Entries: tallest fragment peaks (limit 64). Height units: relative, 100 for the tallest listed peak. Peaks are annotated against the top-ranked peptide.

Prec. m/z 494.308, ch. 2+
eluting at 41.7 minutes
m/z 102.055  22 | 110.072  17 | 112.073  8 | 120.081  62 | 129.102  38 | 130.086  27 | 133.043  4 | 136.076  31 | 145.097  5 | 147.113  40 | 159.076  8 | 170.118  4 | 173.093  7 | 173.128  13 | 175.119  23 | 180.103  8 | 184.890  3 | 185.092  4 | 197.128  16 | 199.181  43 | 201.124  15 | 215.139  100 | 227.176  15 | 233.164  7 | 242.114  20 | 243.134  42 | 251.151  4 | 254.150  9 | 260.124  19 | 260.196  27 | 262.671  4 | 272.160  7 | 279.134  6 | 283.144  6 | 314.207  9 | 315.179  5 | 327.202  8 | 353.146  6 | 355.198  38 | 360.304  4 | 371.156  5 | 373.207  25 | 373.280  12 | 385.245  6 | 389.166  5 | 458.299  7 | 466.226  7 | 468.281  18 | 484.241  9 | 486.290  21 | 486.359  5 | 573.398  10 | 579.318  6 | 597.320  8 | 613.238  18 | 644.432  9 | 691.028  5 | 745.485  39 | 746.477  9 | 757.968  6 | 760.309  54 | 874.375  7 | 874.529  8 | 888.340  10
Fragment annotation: 147.113 (y1) | 260.196 (y2) | 373.280 (y3) | 486.359 (y4) | 573.398 (y5) | 644.432 (y6) | 745.485 (y7) | 874.529 (y8) | 243.134 (b2) | 129.102 (y1-H2O) | 130.086 (y1-NH3) | 314.207 (y6-NH3^2+) | 484.241 (b5-H2O) | 597.320 (b6-H2O) | 215.139 (a2) | 242.114 (internal-TAS-H2O) | 254.150 (internal-ASL-H2O) | 260.124 (internal-TAS) | 272.160 (internal-ASL) | 373.207 (internal-TASL) | 385.245 (internal-ASLL) | 389.166 (internal-ETAS) | 102.055 (E immonium)
Call: IETASLLIK
Assignment confidence: secure, 99%
Elemental formula: C45H82N10O14; Monoisotopic mass: 986.6012 Da; Share of listed intensity explained: 48%; Neutral mass: 986.601 Da

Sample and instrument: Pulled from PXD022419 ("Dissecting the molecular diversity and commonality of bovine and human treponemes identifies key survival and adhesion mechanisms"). Experimental condition: organism: Treponema pedis; material: cell pellet. The peptides result from digestion with trypsin. Run on Q Exactive.